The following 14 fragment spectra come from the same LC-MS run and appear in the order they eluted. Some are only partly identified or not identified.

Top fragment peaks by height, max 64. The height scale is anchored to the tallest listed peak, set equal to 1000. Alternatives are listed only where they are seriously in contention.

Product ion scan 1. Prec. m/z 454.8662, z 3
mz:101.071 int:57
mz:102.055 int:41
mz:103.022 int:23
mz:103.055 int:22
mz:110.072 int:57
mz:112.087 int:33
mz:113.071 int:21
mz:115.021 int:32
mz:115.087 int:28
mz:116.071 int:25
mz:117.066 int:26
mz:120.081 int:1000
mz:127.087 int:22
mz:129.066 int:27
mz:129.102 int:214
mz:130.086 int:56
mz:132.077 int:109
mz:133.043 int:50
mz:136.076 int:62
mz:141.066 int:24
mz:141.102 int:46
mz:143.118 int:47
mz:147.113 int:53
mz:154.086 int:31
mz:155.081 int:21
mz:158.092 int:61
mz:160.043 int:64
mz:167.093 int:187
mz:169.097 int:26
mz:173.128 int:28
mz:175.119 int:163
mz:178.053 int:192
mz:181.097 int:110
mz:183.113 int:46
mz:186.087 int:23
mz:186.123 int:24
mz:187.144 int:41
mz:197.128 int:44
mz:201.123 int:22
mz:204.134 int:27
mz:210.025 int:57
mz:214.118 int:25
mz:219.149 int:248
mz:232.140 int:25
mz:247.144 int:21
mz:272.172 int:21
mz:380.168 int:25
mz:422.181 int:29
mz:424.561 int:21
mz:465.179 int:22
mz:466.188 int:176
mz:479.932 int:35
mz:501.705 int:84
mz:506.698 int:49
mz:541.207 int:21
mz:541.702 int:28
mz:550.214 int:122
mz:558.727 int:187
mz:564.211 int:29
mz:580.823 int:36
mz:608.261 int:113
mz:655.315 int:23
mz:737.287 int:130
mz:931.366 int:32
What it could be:
#1 FVNAH[Carbamidomethyl]GEEC[Carbamidomethyl]SR (0.75)
Annotation:
175.119: y1+
422.181: y3+
737.287: y6+
931.366: y7+
466.188: y7++
501.705: y8++
558.727: y9++
608.261: y10++
247.144: b2+
158.092: y1-NH3+
550.214: y9-NH3++
219.149: a2+
186.087: int. NA
186.123: int. VN-CO
214.118: int. VN
380.168: int. NAH[Carbamidomethyl]
102.055: imm. E
110.072: imm. H
112.087: imm. R-NH3
120.081: imm. F
133.043: imm. C(cam)

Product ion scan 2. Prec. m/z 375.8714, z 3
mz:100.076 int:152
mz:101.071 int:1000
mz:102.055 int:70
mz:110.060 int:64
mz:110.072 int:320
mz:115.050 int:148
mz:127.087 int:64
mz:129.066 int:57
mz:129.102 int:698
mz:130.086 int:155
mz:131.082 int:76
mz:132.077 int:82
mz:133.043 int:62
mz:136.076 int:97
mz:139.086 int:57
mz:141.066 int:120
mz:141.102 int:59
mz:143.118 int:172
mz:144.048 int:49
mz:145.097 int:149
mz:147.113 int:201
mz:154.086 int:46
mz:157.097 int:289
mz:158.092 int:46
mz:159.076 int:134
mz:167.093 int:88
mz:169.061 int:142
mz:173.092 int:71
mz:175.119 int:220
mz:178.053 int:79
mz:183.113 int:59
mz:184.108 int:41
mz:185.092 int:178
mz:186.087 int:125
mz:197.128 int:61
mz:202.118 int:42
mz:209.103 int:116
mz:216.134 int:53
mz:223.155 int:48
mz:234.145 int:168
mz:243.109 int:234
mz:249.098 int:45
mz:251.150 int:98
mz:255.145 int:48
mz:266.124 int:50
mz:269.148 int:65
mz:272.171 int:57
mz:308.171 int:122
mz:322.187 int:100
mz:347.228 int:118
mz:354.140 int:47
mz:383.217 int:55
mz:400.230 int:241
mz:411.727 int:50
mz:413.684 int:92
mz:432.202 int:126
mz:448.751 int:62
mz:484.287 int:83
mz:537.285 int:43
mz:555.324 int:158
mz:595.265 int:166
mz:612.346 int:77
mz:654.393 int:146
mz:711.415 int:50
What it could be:
#1 [Carbamidomethyl]-ATGGQVAHLSK (0.65)
Annotation:
147.113: y1+
234.145: y2+
347.228: y3+
484.287: y4+
555.324: y5+
654.393: y6+
448.751: y9++
129.066: b1+
129.102: y1-H2O+
130.086: y1-NH3+
216.134: y2-H2O+
383.217: y7-NH3++
411.727: y8-NH3++
101.071: a1+
202.118: a2+
243.109: int. GGQ
308.171: int. VAH
322.187: int. AHL
110.072: imm. H

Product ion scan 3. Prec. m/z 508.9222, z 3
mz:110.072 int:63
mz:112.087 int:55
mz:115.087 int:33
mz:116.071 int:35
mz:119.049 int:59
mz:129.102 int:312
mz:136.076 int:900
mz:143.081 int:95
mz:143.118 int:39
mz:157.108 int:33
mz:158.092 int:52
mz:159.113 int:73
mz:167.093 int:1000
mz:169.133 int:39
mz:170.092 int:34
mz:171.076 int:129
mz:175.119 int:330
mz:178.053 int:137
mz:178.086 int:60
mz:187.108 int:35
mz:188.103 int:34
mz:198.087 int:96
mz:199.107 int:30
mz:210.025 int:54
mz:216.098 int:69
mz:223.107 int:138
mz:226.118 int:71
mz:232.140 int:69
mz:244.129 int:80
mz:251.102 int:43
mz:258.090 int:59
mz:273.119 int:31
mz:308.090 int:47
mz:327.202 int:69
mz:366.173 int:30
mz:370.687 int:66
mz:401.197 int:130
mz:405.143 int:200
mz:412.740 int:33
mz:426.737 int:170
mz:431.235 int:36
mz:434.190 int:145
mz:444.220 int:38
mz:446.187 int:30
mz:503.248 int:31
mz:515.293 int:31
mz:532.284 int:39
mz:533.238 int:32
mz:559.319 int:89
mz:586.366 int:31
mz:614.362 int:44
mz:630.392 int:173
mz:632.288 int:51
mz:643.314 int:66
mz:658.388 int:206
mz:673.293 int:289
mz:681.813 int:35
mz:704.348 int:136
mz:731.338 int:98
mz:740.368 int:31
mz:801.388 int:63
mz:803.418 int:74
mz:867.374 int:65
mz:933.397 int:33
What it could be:
#1 RVTTTVH[Carbamidomethyl]YGYDR (0.40)
Annotation:
175.119: y1+
673.293: y5+
867.374: y6+
434.190: y6++
559.319: b5+
658.388: b6+
426.737: b7++
157.108: y1-H2O+
158.092: y1-NH3+
273.119: y2-NH3+
630.392: a6+
503.248: precursor-NH3+++
110.072: imm. H
112.087: imm. R-NH3
136.076: imm. Y

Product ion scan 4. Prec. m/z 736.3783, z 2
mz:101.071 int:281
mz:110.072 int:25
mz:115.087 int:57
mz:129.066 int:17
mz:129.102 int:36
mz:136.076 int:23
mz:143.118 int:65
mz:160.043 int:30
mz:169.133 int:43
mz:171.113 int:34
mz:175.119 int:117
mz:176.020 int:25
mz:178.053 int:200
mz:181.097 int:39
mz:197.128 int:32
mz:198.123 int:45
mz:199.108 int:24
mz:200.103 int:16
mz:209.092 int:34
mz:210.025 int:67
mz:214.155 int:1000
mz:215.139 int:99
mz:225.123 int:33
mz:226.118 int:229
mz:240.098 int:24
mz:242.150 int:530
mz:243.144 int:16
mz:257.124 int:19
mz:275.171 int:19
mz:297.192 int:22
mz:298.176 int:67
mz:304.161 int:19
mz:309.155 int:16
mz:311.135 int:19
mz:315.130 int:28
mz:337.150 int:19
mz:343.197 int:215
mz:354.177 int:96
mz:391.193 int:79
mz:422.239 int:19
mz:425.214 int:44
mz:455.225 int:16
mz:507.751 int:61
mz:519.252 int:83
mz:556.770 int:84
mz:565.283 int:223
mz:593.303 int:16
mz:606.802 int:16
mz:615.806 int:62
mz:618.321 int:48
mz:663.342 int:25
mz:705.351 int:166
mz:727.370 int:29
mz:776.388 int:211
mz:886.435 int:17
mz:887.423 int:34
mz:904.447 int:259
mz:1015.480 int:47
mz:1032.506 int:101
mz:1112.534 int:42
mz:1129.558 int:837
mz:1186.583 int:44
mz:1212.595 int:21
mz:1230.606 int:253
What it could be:
#1 [Carbamidomethyl]-ALTPQQASVQSER (0.85)
Annotation:
175.119: y1+
304.161: y2+
391.193: y3+
519.252: y4+
618.321: y5+
705.351: y6+
776.388: y7+
904.447: y8+
1032.506: y9+
1129.558: y10+
565.283: y10++
1230.606: y11+
615.806: y11++
129.066: b1+
242.150: b2+
343.197: b3+
886.435: y8-H2O+
887.423: y8-NH3+
1015.480: y9-NH3+
507.751: y9-H2O++
1112.534: y10-NH3+
556.770: y10-NH3++
1212.595: y11-H2O+
606.802: y11-H2O++
663.342: y12-H2O++
422.239: b4-H2O+
101.071: a1+
214.155: a2+
727.370: precursor-H2O++
171.113: int. TP-CO
181.097: int. TP-H2O
197.128: int. LT-H2O
198.123: int. PQ-CO
199.108: int. TP
200.103: int. QA
215.139: int. LT
226.118: int. PQ
257.124: int. QQ
354.177: int. PQQ
425.214: int. PQQA
455.225: int. TPQQ

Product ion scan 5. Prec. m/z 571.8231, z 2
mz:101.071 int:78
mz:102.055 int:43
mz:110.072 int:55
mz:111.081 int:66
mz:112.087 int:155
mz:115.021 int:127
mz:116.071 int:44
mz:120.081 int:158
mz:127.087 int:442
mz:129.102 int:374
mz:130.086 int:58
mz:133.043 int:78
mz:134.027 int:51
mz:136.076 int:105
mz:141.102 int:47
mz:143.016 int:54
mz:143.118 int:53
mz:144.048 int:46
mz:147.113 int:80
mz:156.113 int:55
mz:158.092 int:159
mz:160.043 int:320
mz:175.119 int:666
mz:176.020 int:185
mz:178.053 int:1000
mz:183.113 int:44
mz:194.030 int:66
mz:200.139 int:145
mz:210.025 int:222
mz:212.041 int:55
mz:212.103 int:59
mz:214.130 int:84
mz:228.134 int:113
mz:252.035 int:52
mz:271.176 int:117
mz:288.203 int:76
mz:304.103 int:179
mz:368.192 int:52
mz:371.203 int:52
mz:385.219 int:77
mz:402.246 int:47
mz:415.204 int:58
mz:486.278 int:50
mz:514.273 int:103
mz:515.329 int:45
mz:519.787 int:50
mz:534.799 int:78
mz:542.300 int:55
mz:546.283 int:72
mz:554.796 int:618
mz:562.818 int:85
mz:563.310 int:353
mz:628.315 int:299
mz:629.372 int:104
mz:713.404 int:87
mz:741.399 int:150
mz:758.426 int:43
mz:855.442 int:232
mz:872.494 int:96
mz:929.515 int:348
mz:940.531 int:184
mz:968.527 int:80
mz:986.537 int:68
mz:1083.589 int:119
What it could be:
#1 [Carbamidomethyl]-RGGSVNLNLR (0.65)
Annotation:
175.119: y1+
288.203: y2+
402.246: y3+
515.329: y4+
629.372: y5+
872.494: y8+
929.515: y9+
214.130: b1+
415.204: b4+
514.273: b5+
628.315: b6+
741.399: b7+
371.203: b7++
855.442: b8+
968.527: b9+
158.092: y1-NH3+
271.176: y2-NH3+
385.219: y3-NH3+
486.278: a5+
713.404: a7+
940.531: a9+
562.818: precursor-H2O++
563.310: precursor-NH3++
112.087: imm. R-NH3

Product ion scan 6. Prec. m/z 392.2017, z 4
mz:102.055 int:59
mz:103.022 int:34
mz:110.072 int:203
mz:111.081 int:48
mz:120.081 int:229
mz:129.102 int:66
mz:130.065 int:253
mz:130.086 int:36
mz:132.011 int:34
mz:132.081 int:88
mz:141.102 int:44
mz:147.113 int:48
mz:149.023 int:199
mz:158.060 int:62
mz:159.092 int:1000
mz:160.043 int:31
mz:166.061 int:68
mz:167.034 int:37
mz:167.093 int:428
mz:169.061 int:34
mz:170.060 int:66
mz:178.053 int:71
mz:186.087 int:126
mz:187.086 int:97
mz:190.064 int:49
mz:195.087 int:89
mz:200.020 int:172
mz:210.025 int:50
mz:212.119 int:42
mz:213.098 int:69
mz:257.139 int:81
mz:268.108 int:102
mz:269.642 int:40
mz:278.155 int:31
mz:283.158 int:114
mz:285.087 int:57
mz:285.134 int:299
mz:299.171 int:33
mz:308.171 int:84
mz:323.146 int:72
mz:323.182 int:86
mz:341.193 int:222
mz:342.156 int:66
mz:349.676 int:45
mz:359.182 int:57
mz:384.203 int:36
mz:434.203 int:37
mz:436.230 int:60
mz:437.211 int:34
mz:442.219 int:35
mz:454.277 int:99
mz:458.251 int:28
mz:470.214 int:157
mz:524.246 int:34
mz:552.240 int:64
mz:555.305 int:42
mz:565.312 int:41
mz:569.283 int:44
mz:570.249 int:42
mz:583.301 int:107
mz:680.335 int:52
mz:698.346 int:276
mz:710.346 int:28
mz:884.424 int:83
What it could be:
#1 VFHGQLWDELH[Carbamidomethyl]K (0.90)
Annotation:
147.113: y1+
341.193: y2+
454.277: y3+
698.346: y5+
349.676: y5++
884.424: y6+
384.203: b3+
569.283: b5+
710.346: b11++
129.102: y1-H2O+
130.086: y1-NH3+
323.182: y2-H2O+
565.312: y4-H2O+
283.158: y4-H2O++
680.335: y5-H2O+
434.203: y6-NH3++
299.171: int. GQL
323.146: int. HGQ
342.156: int. FHG
436.230: int. HGQL
437.211: int. ELH[Carbamidomethyl]
470.214: int. FHGQ
552.240: int. DELH[Carbamidomethyl]
102.055: imm. E
110.072: imm. H
120.081: imm. F
159.092: imm. W

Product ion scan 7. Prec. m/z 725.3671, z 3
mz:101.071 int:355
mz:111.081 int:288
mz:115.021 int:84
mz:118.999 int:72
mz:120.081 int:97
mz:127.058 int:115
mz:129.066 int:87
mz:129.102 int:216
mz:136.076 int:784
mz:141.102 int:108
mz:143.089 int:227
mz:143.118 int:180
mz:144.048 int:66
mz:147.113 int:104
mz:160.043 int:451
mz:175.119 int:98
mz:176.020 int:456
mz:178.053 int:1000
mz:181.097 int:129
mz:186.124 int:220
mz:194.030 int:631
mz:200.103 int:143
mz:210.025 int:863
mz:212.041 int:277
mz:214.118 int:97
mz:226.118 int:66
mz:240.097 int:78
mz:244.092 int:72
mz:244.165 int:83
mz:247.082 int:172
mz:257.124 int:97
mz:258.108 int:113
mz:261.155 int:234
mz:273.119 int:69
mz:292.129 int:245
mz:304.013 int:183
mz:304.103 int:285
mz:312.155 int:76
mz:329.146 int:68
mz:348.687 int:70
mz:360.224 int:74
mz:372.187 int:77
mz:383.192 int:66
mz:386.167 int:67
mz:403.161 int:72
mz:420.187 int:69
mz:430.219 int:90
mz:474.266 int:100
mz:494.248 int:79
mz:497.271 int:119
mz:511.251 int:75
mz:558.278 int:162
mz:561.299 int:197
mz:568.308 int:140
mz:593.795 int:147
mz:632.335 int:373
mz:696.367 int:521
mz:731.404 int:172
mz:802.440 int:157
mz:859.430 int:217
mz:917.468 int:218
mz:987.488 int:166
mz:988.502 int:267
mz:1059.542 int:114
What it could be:
#1 [Carbamidomethyl]-KPDVAQYQQAADAVASNVNK (0.75)
#2 K[Carbamidomethyl]PDVAQYQQAADAVASNVNK (0.10)
Positional isomers that this scan does not fully resolve.
Annotation for the leading candidate:
147.113: y1+
261.155: y2+
360.224: y3+
474.266: y4+
561.299: y5+
632.335: y6+
731.404: y7+
802.440: y8+
917.468: y9+
988.502: y10+
1059.542: y11+
186.124: b1+
497.271: b4+
568.308: b5+
696.367: b6+
348.687: b6++
859.430: b7+
430.219: b7++
987.488: b8+
494.248: b8++
558.278: b9++
593.795: b10++
129.102: y1-H2O+
258.108: int. AAD
273.119: int. ASN
312.155: int. PDV
329.146: int. AADA
372.187: int. VASN
383.192: int. PDVA
386.167: int. QAAD
420.187: int. QYQ
511.251: int. PDVAQ
101.071: imm. Q
136.076: imm. Y

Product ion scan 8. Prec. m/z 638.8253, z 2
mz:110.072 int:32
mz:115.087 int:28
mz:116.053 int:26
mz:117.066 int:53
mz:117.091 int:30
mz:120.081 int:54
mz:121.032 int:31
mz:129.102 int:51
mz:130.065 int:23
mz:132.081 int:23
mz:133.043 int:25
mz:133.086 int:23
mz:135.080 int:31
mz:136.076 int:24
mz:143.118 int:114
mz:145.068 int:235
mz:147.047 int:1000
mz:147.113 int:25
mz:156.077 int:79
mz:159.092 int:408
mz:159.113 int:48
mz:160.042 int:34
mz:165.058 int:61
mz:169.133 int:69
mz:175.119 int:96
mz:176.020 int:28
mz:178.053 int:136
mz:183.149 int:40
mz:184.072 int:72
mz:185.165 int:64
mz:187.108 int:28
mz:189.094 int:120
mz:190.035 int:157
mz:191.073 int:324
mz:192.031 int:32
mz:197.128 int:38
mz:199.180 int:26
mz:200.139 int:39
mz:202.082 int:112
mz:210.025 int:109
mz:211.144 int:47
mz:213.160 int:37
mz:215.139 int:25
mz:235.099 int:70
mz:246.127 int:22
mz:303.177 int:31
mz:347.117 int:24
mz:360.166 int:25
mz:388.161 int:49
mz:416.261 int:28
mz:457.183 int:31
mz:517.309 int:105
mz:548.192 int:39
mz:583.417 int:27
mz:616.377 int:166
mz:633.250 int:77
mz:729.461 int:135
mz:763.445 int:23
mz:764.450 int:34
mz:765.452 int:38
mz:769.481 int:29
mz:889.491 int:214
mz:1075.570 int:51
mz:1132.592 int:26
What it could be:
#1 [Carbamidomethyl]-SGWC[Carbamidomethyl]IVTLQR (0.85)
Annotation:
175.119: y1+
303.177: y2+
416.261: y3+
517.309: y4+
616.377: y5+
729.461: y6+
889.491: y7+
1075.570: y8+
1132.592: y9+
202.082: b2+
388.161: b3+
548.192: b4+
184.072: b2-H2O+
117.066: a1+
360.166: a3+
133.043: imm. C(cam)
159.092: imm. W

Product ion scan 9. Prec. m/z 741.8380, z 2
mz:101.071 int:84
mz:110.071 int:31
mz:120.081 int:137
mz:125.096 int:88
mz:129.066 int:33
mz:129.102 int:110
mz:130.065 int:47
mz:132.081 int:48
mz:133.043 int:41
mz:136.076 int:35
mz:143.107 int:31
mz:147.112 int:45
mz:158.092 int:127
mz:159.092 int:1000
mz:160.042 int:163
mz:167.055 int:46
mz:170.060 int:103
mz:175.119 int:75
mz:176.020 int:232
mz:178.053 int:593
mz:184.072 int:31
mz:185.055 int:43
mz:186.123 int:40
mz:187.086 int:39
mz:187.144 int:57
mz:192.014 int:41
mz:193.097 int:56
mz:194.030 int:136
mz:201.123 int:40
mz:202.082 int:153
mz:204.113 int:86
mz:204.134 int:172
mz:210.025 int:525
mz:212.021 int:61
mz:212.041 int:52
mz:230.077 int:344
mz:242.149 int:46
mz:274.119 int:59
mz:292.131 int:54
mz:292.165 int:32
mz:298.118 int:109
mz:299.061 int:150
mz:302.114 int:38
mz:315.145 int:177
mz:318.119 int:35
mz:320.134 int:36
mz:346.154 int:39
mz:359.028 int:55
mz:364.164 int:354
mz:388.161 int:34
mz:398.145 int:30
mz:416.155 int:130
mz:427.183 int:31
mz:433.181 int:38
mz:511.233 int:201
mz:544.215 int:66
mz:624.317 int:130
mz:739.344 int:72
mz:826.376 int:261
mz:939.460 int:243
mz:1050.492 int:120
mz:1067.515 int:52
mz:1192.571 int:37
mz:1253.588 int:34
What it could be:
#1 [Carbamidomethyl]-GDWQLSDLFC[Carbamidomethyl]GK (0.70)
Annotation:
147.112: y1+
204.134: y2+
364.164: y3+
511.233: y4+
624.317: y5+
739.344: y6+
826.376: y7+
939.460: y8+
1067.515: y9+
1253.588: y10+
230.077: b2+
416.155: b3+
544.215: b4+
129.102: y1-H2O+
186.123: y2-H2O+
346.154: y3-H2O+
1050.492: y9-NH3+
398.145: b3-H2O+
202.082: a2+
388.161: a3+
201.123: int. LS
242.149: int. QL
274.119: int. DW-CO
302.114: int. DW
315.145: int. WQ
101.071: imm. Q
120.081: imm. F
133.043: imm. C(cam)
159.092: imm. W

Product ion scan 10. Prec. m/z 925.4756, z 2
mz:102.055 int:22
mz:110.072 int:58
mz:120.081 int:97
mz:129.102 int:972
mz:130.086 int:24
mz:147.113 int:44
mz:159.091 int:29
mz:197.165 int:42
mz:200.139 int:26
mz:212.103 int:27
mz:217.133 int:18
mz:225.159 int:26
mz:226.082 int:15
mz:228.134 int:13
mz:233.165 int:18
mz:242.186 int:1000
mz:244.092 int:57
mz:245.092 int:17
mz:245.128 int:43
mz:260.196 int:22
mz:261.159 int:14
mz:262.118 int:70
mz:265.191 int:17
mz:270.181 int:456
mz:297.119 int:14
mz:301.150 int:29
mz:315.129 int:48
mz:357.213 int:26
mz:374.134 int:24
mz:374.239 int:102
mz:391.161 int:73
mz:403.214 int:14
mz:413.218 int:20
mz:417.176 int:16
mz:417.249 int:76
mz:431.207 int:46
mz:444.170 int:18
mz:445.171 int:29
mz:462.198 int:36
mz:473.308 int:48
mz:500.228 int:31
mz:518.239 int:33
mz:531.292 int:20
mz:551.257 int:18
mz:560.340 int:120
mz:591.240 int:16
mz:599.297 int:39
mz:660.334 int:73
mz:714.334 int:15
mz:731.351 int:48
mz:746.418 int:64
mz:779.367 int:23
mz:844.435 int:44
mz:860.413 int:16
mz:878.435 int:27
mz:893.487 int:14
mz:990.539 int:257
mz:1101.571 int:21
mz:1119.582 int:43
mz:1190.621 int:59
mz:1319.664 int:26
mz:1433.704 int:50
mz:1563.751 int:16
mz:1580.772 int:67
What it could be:
#1 [Carbamidomethyl]-VLFNEAEPFWSVNIK (0.70)
Annotation:
147.113: y1+
260.196: y2+
374.239: y3+
473.308: y4+
560.340: y5+
746.418: y6+
893.487: y7+
990.539: y8+
1119.582: y9+
1190.621: y10+
1319.664: y11+
1433.704: y12+
1580.772: y13+
270.181: b2+
417.249: b3+
531.292: b4+
660.334: b5+
860.413: b7+
130.086: y1-NH3+
357.213: y3-NH3+
1101.571: y9-H2O+
1563.751: y13-NH3+
129.102: a1+
242.186: a2+
200.139: int. NI-CO
217.133: int. PF-CO
226.082: int. NE-H2O
228.134: int. NI
233.165: int. LF-CO
244.092: int. NE
245.128: int. PF
261.159: int. LF
262.118: int. FN
297.119: int. NEA-H2O
301.150: int. SVN
315.129: int. NEA
391.161: int. FNE
431.207: int. PFW
444.170: int. NEAE
462.198: int. FNEA
518.239: int. PFWS
731.351: int. PFWSVN
102.055: imm. E
120.081: imm. F
159.091: imm. W

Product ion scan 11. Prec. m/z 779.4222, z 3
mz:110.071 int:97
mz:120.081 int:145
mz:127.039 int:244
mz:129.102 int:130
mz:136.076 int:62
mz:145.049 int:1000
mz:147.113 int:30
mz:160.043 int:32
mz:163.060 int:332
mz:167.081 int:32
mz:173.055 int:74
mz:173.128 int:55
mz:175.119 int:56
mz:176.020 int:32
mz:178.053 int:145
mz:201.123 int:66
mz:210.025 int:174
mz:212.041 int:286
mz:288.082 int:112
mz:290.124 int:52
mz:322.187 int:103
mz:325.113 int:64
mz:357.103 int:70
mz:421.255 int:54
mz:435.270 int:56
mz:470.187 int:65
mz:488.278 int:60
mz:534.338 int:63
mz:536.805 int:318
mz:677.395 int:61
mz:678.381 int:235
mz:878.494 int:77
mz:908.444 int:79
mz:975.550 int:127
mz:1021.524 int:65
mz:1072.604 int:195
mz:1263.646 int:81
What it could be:
#1 DGDSLVIAHILEPPSLPSFSLK via the M+1 peak (0.90)
Annotation:
147.113: y1+
678.381: y6+
878.494: y8+
975.550: y9+
488.278: y9++
1072.604: y10+
536.805: y10++
173.055: b2+
288.082: b3+
908.444: b9+
1021.524: b10+
1263.646: b12+
129.102: y1-H2O+
357.103: b4-H2O+
470.187: b5-H2O+
322.187: int. IAH
421.255: int. VIAH
435.270: int. IAHI
110.071: imm. H
120.081: imm. F

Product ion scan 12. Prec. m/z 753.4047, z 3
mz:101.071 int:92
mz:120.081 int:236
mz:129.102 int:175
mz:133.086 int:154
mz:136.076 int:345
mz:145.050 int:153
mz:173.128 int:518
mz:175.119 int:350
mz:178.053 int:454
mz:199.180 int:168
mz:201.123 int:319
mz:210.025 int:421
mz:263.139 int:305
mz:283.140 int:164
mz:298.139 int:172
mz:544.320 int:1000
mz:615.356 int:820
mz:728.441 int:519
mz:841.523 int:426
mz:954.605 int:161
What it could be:
#1 SIDDYPNAVGQAALLIAGLQAR via the M+2 peak (0.90)
Annotation:
175.119: y1+
544.320: y5+
615.356: y6+
728.441: y7+
841.523: y8+
954.605: y9+
201.123: b2+
298.139: b3-H2O+
173.128: a2+
283.140: int. PNA
101.071: imm. Q
136.076: imm. Y

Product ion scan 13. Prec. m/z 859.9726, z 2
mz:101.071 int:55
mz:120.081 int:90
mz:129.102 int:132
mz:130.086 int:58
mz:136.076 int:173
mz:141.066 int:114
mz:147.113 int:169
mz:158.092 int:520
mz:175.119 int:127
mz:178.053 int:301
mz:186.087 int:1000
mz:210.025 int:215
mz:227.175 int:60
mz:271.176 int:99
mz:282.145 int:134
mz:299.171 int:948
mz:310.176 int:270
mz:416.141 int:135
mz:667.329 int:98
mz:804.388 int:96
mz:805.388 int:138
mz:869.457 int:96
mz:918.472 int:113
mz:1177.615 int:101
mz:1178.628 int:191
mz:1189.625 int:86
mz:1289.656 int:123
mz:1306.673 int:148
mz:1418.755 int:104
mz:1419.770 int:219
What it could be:
#1 NAILQFLLHDLEYK via the M+2 peak (0.98)
Annotation:
147.113: y1+
310.176: y2+
667.329: y5+
804.388: y6+
1177.615: y9+
1418.755: y11+
186.087: b2+
299.171: b3+
129.102: y1-H2O+
130.086: y1-NH3+
282.145: b3-NH3+
158.092: a2+
271.176: a3+
227.175: int. IL
101.071: imm. Q
120.081: imm. F
136.076: imm. Y
805.388: y6+ iso1
1178.628: y9+ iso1
1419.770: y11+ iso1

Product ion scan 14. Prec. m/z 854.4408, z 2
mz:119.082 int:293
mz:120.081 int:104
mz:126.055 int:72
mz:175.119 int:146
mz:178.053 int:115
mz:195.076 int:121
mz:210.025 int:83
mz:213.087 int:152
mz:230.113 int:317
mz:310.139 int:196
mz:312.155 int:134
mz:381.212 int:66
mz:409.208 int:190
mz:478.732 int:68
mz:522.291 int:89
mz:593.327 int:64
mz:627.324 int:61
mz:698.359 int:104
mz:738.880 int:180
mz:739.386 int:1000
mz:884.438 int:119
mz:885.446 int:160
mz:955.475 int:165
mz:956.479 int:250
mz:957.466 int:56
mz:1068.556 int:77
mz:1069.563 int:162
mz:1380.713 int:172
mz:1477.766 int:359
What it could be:
#1 TQPPDVLAWAAAYFR via the M+2 peak (0.99)
Annotation:
175.119: y1+
627.324: y5+
698.359: y6+
884.438: y7+
955.475: y8+
1068.556: y9+
738.880: y13++
230.113: b2+
213.087: b2-NH3+
310.139: b3-NH3+
312.155: int. PDV
409.208: int. PPDV
522.291: int. PPDVL
593.327: int. PPDVLA
120.081: imm. F
739.386: y13++ iso1
885.446: y7+ iso1
956.479: y8+ iso1
1069.563: y9+ iso1

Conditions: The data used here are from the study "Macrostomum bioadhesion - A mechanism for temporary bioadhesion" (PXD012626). The material is from Macrostomum lignano. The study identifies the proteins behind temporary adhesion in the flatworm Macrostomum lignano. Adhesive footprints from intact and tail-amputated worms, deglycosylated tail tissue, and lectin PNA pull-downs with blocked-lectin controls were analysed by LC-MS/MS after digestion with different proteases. Recorded for this sample: strain: DV1; material: adhesive footprints. Proteins were cut into peptides with trypsin. Measured on Q Exactive (HCD).